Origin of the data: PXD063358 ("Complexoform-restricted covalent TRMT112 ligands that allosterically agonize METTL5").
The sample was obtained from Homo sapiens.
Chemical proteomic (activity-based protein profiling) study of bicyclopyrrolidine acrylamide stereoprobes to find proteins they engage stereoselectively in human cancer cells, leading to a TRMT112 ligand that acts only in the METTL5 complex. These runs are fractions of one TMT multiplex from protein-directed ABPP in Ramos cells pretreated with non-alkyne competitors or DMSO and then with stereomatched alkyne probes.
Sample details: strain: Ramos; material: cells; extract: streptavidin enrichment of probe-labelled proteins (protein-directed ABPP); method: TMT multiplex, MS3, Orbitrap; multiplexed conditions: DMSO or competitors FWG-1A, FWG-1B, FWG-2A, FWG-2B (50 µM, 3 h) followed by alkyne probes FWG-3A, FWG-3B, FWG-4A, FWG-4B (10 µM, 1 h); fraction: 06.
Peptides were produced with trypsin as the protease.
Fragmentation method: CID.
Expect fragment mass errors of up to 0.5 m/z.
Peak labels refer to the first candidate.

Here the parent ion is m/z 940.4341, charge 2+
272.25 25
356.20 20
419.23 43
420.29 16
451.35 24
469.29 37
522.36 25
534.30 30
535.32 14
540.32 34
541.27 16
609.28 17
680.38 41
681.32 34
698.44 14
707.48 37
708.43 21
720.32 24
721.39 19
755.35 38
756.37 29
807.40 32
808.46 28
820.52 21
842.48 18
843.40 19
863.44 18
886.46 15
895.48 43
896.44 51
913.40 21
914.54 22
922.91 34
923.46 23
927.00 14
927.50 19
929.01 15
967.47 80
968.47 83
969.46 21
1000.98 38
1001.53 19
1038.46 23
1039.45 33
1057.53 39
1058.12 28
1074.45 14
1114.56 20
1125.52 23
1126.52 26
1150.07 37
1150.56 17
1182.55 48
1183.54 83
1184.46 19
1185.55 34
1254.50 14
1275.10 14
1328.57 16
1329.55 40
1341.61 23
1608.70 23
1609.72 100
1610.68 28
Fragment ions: 967.47 y_7 | 1182.55 y_10 | 419.23 y_3 | 895.48 b_10-H2O | 680.38 b_7-H2O | 755.35 b_8 | 469.29 b_4 | 540.32 b_5 | 807.40 y_6 | 534.30 y_4 | 272.25 y_2 | 522.36 b_5-H2O | 720.32 y_5 | 451.35 b_4-H2O | 1038.46 y_8 | 1608.70 b_15 | 1125.52 y_9 | 913.40 b_10 | 356.20 b_3 | 842.48 b_9 | 609.28 b_6-H2O | 541.27 b_5 iso1 | 1328.57 b_13-H2O | 420.29 y_3 iso1 | 698.44 b_7 | 535.32 y_4 iso1
Leading candidate: [Acetyl]-AELLASAGSAC[Carbamidomethyl]SWDFPR
Confidence: 99%
Mods: acetylation on the N-terminus and carbamidomethylation on C11
Formula: C82H122N22O27S
Monoisotopic mass: 1878.8570 Da
Protein: Isoform 2 of Antigen peptide transporter 1 (TAP1, Q03518-2)
Protein positions: 2-18
Species: Homo sapiens
Neutral mass: 1878.854 Da
Order taken from the database: A1-L3, S6-A7, P16-R17